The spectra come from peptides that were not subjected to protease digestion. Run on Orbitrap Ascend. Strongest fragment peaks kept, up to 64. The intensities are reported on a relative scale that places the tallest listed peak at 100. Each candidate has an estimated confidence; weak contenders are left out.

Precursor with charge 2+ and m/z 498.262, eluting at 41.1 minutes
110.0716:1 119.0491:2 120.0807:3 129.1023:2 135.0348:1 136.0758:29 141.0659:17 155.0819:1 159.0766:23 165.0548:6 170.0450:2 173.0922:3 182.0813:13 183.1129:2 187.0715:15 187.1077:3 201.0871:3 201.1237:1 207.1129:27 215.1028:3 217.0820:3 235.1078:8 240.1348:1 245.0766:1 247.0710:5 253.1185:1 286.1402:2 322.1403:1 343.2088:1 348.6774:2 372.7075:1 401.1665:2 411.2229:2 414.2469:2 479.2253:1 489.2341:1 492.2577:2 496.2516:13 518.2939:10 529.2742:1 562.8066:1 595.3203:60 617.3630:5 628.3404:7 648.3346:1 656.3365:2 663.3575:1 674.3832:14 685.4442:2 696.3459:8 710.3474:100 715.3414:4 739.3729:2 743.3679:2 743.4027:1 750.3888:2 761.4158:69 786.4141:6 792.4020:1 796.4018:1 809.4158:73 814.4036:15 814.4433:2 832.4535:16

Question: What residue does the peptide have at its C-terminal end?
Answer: That is leucine or isoleucine (L/I).

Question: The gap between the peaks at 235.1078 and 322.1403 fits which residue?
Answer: The gap amounts to 87.0325; the matching residue is serine (S) at residue mass 87.0320.

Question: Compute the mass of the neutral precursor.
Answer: From (m/z − 1.00728) × 2 we get 994.509 Da.

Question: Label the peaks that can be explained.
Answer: 136.0758 Imm-Y, 207.1129 a2, 235.1078 b2, 322.1403 b3, 518.2939 y4, 617.3630 y5, 674.3832 y6, 743.4027 y7-H2O, 761.4158 y7, 814.4433 y8-H2O, 832.4535 y8

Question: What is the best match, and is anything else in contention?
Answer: YASGVERTI
Conf.: 99%
Another precursor seems to contribute: GEVDVRSAY (2+), giving 182.0813 y1, 187.0715 b2, 253.1185 y2, 286.1402 b3, 401.1665 b4, 496.2516 y4, 595.3203 y5, 656.3365 b6, 710.3474 y6, 743.3679 b7, 809.4158 y7, 814.4036 b8